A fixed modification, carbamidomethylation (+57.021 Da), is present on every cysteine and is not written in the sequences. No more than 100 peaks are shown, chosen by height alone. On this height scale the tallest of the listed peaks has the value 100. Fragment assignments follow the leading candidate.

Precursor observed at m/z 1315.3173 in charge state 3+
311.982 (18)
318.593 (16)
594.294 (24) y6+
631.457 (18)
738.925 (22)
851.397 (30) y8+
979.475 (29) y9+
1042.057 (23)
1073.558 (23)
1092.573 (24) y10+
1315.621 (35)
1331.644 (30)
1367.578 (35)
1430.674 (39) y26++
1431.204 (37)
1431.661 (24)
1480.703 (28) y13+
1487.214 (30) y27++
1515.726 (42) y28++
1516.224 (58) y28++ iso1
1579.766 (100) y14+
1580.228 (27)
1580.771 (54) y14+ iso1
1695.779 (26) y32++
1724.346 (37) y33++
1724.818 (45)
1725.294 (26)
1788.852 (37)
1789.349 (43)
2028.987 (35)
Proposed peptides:
1) VGVIGAGTMGAGIAQAFAQTDGYEVVLCDIKQEFADGGK (0.90)
PTMs: only the fixed ones
Formula: C172H271N45O57S2
Calculated monoisotopic mass: 3942.9132 Da
Mass error: +4.3 ppm
Matched intensity: 52%
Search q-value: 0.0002
Organism: Pseudoramibacter alactolyticus
Neutral mass: 3942.930 Da
Order taken from the database: V1-A6, T8-A11, A14-V25, L27-D29, Q32-E33, F34-K39

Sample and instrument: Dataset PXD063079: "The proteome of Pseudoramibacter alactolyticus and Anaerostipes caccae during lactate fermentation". The study covers Anaerostipes caccae and Pseudoramibacter alactolyticus. Experimental condition: material: cells; time: mid-exponential phase. Digestion was done with trypsin. Fragmentation by HCD; spectra measured on Q Exactive.